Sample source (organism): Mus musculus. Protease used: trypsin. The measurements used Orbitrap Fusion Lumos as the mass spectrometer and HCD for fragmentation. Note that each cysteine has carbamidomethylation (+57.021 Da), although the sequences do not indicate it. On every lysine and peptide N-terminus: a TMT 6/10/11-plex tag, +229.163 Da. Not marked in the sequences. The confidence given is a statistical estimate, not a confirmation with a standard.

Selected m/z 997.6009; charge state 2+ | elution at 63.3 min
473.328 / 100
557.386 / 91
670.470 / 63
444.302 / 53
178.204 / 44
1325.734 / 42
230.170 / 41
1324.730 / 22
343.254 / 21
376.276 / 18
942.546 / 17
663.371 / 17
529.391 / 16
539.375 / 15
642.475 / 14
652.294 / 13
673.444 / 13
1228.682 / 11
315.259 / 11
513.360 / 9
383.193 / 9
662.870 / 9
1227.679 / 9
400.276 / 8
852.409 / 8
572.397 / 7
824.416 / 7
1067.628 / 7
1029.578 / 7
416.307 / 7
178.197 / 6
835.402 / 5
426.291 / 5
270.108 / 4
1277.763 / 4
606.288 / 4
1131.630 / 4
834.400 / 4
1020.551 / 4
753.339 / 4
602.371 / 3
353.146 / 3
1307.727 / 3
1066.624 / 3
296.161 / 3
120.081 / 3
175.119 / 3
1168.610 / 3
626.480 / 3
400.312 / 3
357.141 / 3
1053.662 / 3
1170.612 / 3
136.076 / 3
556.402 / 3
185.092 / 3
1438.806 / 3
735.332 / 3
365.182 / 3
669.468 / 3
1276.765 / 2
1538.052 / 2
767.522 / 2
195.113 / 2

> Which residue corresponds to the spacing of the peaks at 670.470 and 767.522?
The gap amounts to 97.052; the matching residue is proline (P) at residue mass 97.053.

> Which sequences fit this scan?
{"LTLLPPTSPGDTVPK": 0.99}

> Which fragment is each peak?
185.092: int SP; 195.113: int PP; 230.170: tag ion; 270.108: int PGD; 296.161: int PPT; 315.259: a1; 343.254: b1; 357.141: int SPGD; 376.276: y1; 383.193: int PPTS; 416.307: a2; 426.291: b2-H2O; 444.302: b2; 473.328: y2; 529.391: a3; 539.375: b3-H2O; 557.386: b3; 572.397: y3; 642.475: a4; 662.870: y11 2+; 670.470: b4; 673.444: y4; 767.522: b5; 942.546: y7; 1029.578: y8; 1227.679: y10; 1228.682: y10 isotope; 1324.730: y11

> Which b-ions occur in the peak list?
b1, b2, b3, b4 and b5.